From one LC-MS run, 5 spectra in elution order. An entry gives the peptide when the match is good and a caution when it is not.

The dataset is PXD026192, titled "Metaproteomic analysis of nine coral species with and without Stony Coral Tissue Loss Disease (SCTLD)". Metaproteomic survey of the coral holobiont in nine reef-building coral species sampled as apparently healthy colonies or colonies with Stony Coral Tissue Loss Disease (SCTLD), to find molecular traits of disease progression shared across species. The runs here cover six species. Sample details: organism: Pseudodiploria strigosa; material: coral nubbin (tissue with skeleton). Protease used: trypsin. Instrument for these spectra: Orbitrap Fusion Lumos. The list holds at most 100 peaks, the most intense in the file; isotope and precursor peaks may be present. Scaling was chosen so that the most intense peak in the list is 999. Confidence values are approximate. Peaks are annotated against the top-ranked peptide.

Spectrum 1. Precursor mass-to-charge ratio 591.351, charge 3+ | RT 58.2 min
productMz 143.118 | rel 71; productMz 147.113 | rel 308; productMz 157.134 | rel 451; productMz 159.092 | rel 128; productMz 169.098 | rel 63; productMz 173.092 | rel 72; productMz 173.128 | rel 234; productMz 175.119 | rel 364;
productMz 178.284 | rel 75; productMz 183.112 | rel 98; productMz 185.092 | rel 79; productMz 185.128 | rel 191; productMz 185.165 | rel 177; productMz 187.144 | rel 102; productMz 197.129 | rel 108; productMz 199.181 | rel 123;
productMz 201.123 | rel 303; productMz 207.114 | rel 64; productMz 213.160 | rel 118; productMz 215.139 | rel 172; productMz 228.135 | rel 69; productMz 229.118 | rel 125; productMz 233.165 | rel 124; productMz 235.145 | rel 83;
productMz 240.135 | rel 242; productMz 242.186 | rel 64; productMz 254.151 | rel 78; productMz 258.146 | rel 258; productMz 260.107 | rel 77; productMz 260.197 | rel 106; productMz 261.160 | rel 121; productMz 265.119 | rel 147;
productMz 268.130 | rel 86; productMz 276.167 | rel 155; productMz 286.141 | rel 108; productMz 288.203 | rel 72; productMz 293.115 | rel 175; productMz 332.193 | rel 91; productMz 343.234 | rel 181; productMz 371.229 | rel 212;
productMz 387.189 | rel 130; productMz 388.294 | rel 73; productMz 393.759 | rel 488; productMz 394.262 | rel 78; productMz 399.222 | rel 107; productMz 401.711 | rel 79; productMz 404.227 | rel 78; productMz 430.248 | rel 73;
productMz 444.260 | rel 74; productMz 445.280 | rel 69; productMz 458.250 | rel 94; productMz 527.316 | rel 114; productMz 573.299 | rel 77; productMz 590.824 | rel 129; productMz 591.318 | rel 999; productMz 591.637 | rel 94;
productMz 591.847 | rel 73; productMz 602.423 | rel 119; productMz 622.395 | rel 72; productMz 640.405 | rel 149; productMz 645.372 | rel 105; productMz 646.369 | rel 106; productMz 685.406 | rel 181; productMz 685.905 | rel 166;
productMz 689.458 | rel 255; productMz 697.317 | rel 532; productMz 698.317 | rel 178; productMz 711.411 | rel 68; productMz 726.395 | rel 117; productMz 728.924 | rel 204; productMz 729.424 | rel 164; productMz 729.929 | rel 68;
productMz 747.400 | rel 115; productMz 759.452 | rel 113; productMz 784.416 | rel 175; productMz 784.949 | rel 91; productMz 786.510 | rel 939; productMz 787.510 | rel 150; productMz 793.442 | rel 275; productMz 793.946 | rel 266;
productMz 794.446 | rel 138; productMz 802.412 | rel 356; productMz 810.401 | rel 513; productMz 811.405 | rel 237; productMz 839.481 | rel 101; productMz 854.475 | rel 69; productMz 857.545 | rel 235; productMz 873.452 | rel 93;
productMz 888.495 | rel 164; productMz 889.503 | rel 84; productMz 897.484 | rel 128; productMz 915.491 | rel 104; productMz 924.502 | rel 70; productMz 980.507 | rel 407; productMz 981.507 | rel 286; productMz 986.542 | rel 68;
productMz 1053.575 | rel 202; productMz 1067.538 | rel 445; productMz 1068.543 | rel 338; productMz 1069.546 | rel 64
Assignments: 147.113 = y1; 242.186 = y2-H2O; 260.107 = b2; 260.197 = y2; 268.130 = internal-PST-H2O; 286.141 = internal-PST; 343.234 = internal-TIK; 371.229 = internal-KEI; 388.294 = y3; 393.759 = y7(2+); 394.262 = y7(2+) M+1; 399.222 = internal-PSTI; 401.711 = b7(2+); 458.250 = b8(2+); 527.316 = internal-PSTIK; 602.423 = y5; 640.405 = internal-PSTIKI; 689.458 = y6; 786.510 = y7; 787.510 = y7 M+1; 802.412 = b7; 857.545 = y8; 897.484 = b8-H2O; 915.491 = b8; 986.542 = b9
Peptide call: MQKEITALAPSTIKIK [uncertain, 50%]; else MQKEITALAPSTLKIK [uncertain, 50%]
I/L variants: identical fragment masses.

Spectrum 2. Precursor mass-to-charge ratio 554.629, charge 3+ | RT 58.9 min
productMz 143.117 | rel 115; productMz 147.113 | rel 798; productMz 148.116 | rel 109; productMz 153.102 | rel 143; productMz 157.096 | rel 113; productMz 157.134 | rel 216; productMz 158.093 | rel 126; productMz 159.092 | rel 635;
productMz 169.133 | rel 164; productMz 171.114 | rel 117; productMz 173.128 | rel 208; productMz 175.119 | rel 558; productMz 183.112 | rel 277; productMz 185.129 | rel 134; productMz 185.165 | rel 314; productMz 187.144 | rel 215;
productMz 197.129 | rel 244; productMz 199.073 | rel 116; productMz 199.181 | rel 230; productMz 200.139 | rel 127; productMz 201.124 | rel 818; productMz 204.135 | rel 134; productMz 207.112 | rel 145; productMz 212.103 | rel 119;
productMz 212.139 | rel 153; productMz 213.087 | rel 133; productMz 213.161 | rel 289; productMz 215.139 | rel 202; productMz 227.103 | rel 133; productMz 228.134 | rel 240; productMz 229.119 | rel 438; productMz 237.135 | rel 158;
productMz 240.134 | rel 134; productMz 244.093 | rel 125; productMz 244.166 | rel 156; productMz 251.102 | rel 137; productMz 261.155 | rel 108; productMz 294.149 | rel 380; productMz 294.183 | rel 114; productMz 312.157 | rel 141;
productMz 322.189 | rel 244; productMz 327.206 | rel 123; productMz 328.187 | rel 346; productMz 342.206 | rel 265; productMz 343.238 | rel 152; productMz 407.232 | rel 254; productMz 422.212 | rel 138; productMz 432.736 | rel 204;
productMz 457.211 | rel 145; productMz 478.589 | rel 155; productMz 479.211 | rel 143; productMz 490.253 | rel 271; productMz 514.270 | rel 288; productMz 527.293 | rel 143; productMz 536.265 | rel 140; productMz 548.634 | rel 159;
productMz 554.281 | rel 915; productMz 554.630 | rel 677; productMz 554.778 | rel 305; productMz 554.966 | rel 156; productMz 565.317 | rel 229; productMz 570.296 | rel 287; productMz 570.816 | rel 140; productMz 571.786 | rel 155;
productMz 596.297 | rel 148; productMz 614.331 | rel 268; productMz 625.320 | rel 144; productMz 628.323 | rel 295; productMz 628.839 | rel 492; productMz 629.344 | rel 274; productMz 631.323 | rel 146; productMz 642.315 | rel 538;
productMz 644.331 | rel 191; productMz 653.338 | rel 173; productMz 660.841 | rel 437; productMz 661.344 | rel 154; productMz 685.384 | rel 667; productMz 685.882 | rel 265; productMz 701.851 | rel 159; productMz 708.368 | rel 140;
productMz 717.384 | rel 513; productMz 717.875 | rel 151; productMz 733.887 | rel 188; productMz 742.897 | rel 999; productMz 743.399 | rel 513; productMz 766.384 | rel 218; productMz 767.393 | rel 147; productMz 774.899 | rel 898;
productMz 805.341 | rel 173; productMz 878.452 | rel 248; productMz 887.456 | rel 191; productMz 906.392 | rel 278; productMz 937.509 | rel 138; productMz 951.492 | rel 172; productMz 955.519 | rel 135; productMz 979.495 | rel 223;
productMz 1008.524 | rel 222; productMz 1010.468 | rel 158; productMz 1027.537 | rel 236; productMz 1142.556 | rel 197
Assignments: 147.113 = y1; 148.116 = y1 M+1; 201.124 = a2; 229.119 = b2; 294.149 = y2; 342.206 = b3; 407.232 = y3; 478.589 = y12(3+); 548.634 = prec-H2O(3+); 554.630 = prec(3+); 554.966 = prec(3+) M+1; 570.296 = y4; 625.320 = y10(2+); 628.323 = b11(2+); 628.839 = y11-CH4SO(2+); 629.344 = y11-CH4SO(2+) M+1; 660.841 = y11(2+); 661.344 = y11(2+) M+1; 685.384 = y12-CH4SO(2+); 685.882 = y12-CH4SO(2+) M+1; 708.368 = y12-H2O(2+); 717.384 = y12(2+); 742.897 = y13-CH4SO(2+); 743.399 = y13-CH4SO(2+) M+1; 766.384 = y13-NH3(2+); 774.899 = y13(2+); 937.509 = b9-H2O; 955.519 = b9
Peptide call: LDLAGRDLTHYLM(ox)K [secure, 99%]
Intensity explained: 42%; Cleavages seen: 9 of 13; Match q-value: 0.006

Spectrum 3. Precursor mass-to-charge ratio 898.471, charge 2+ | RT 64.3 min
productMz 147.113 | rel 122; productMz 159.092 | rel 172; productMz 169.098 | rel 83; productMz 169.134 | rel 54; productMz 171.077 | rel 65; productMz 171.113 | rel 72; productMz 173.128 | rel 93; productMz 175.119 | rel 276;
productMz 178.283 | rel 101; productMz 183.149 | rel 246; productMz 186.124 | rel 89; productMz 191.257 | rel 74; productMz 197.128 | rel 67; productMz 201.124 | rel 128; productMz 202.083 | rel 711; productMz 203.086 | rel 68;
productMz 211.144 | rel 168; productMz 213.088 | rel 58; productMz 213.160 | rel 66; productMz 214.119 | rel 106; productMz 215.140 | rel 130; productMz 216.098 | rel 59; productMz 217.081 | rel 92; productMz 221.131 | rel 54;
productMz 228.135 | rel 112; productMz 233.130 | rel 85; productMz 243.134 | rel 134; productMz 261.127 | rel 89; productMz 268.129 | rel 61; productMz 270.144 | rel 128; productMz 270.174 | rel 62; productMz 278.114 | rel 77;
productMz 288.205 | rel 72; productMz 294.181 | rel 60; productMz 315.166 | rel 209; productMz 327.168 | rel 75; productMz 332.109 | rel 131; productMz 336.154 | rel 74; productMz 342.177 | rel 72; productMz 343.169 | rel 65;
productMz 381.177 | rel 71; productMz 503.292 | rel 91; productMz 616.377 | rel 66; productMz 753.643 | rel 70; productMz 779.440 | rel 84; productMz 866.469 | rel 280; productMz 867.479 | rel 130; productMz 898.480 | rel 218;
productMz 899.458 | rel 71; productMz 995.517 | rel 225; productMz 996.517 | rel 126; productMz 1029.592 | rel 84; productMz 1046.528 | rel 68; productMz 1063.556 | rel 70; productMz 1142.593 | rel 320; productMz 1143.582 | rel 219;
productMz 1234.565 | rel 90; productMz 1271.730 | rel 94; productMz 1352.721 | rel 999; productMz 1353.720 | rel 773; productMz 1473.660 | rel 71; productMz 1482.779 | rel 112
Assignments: 175.119 = y1; 183.149 = internal-PL-CO; 197.128 = internal-IT-H2O; 202.083 = b2; 203.086 = b2 M+1; 211.144 = internal-PL; 215.140 = internal-IT; 216.098 = internal-TN; 217.081 = internal-ES; 228.135 = internal-NL; 243.134 = internal-LE; 288.205 = y2; 315.166 = b3; 503.292 = y4; 616.377 = y5; 779.440 = y6; 866.469 = y7; 867.479 = y7 M+1; 995.517 = y8; 996.517 = y8 M+1; 1142.593 = y9; 1352.721 = y11; 1353.720 = y11 M+1
Peptide call: SNLEPLFESYITNLR [secure, 99%]
Intensity explained: 60%; Cleavages seen: 11 of 14; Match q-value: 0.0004

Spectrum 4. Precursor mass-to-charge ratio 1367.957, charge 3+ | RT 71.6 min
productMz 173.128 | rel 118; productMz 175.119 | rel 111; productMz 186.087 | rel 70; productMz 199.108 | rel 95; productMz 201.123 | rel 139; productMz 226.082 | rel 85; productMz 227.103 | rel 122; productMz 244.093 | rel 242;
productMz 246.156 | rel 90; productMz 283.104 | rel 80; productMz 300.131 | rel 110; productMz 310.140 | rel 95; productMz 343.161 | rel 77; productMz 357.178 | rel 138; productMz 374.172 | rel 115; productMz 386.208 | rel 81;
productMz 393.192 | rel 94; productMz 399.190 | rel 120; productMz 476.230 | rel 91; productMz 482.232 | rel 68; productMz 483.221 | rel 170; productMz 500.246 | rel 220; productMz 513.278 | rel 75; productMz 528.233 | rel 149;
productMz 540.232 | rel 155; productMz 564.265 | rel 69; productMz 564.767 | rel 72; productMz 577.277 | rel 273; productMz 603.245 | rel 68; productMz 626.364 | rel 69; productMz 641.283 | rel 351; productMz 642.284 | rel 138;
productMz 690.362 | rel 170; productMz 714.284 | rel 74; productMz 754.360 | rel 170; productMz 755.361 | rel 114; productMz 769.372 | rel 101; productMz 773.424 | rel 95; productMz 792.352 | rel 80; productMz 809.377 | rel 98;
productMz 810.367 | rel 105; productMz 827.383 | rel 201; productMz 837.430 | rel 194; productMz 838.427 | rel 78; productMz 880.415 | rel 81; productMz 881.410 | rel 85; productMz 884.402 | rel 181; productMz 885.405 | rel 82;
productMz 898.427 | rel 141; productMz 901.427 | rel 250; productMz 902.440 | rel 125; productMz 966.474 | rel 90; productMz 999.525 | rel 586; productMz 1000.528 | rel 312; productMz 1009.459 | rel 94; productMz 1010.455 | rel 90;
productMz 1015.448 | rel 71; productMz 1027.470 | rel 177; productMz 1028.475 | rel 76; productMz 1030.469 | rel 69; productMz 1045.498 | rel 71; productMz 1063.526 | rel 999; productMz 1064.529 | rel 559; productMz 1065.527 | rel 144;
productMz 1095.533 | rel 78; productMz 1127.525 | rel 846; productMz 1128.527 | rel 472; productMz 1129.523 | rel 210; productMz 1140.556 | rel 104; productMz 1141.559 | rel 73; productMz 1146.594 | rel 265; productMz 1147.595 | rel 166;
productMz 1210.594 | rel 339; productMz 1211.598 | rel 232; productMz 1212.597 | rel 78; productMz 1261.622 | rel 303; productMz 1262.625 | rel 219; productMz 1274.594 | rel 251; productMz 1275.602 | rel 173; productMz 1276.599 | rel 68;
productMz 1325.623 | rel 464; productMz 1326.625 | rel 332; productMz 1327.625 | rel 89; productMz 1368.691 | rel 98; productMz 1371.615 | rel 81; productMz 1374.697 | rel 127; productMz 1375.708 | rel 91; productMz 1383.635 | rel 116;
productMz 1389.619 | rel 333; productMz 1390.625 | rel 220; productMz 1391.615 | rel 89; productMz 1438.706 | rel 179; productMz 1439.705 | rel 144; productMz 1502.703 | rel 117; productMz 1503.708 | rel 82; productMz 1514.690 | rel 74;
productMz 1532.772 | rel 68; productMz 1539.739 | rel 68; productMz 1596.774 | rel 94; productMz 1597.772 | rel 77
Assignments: 173.128 = a2; 175.119 = y1; 186.087 = internal-GQ; 199.108 = internal-PT; 201.123 = b2; 227.103 = internal-PE; 244.093 = internal-QD; 246.156 = y2; 300.131 = internal-GQN; 343.161 = internal-NEV; 357.178 = internal-LQD; 374.172 = internal-FPE; 386.208 = b4; 393.192 = y3; 399.190 = internal-PTEA; 476.230 = y4-CH4SO; 482.232 = b5-H2O; 483.221 = b5-NH3; 500.246 = b5; 528.233 = internal-PTEAE; 540.232 = y4; 564.265 = y9(2+); 564.767 = y9(2+) M+1; 577.277 = y5-CH4SO; 690.362 = y6-CH4SO; 754.360 = y6; 755.361 = y6 M+1; 809.377 = b8-H2O; 810.367 = b8-NH3; 827.383 = b8; 837.430 = y7-CH4SO; 838.427 = y7-CH4SO M+1; 880.415 = b9-H2O; 884.402 = y7-NH3; 885.405 = y7-NH3 M+1; 898.427 = b9; 901.427 = y7; 966.474 = y8-CH4SO; 1009.459 = y18(2+); 1027.470 = b10; 1028.475 = b10 M+1; 1030.469 = y8; 1063.526 = y9-CH4SO; 1064.529 = y9-CH4SO M+1; 1065.527 = y9-CH4SO M+2; 1127.525 = y9; 1128.527 = y9 M+1; 1129.523 = y9 M+2; 1140.556 = b11; 1141.559 = b11 M+1; 1210.594 = y10-CH4SO; 1211.598 = y10-CH4SO M+1; 1212.597 = y10-CH4SO M+2; 1274.594 = y10; 1275.602 = y10 M+1; 1276.599 = y10 M+2; 1325.623 = y11-CH4SO; 1326.625 = y11-CH4SO M+1; 1327.625 = y11-CH4SO M+2; 1371.615 = y11-H2O; 1383.635 = b13; 1389.619 = y11; 1390.625 = y11 M+1; 1438.706 = y12-CH4SO; 1439.705 = y12-CH4SO M+1; 1502.703 = y12; 1503.708 = y12 M+1; 1514.690 = b14; 1596.774 = y14-CH4SO; 1597.772 = y14-CH4SO M+1
Peptide call: SLGQNPTEAELQDMINEVDADGNGTIDFPEFLTM(ox)M(ox)AR [secure, 99%]
Intensity explained: 74%; Cleavages seen: 21 of 36; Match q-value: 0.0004

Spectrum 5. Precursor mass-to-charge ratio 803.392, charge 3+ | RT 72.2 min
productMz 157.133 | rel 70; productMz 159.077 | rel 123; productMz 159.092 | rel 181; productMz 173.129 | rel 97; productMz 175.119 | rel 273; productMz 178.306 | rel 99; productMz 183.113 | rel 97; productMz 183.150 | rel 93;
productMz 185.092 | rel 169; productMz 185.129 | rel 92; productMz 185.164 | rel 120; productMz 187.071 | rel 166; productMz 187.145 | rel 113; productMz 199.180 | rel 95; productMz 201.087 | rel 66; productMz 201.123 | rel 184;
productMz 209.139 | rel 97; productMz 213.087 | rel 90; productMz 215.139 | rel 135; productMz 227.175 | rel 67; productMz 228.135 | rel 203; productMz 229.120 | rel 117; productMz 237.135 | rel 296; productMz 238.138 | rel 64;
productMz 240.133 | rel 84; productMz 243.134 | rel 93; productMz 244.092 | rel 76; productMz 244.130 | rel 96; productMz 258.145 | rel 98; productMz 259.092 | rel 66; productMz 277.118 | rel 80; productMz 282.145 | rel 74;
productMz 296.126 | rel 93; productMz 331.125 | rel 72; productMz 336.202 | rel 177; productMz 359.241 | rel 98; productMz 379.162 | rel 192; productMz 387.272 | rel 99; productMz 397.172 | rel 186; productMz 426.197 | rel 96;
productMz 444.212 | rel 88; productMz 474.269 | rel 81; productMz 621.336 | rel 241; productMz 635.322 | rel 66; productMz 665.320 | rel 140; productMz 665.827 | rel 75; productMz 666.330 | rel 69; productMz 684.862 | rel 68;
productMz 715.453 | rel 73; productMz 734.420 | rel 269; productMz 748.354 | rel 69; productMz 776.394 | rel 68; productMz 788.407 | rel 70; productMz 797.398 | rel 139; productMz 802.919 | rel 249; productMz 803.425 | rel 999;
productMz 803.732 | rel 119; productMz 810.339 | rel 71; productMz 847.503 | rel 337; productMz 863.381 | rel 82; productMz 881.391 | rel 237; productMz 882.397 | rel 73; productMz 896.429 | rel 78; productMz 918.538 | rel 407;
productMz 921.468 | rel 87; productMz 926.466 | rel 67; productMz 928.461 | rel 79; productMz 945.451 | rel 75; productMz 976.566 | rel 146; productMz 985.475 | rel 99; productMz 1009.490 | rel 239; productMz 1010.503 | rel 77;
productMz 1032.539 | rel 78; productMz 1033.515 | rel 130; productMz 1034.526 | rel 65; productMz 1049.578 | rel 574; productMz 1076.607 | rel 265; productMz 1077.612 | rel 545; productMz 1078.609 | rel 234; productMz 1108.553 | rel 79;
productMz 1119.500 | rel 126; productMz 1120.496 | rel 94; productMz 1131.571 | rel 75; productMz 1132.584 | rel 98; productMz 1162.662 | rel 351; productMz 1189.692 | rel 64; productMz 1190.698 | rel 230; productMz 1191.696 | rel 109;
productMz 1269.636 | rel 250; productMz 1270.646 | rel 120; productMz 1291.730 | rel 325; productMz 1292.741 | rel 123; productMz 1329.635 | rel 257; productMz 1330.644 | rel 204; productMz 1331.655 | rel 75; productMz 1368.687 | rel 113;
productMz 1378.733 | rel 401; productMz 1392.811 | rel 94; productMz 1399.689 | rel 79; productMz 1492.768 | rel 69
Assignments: 159.077 = a2; 187.071 = b2; 258.145 = y2-H2O; 397.172 = y6-NH3(2+); 788.407 = y14-H2O(2+); 797.398 = y14(2+); 810.339 = y6; 863.381 = y7-H2O; 881.391 = y7; 882.397 = y7 M+1; 928.461 = b8; 1009.490 = y8; 1108.553 = y9; 1399.689 = b13
Peptide call: GEEELEKLEATAVKAEEEFEK [probable, 90%]
Intensity explained: 11%; Cleavages seen: 7 of 20; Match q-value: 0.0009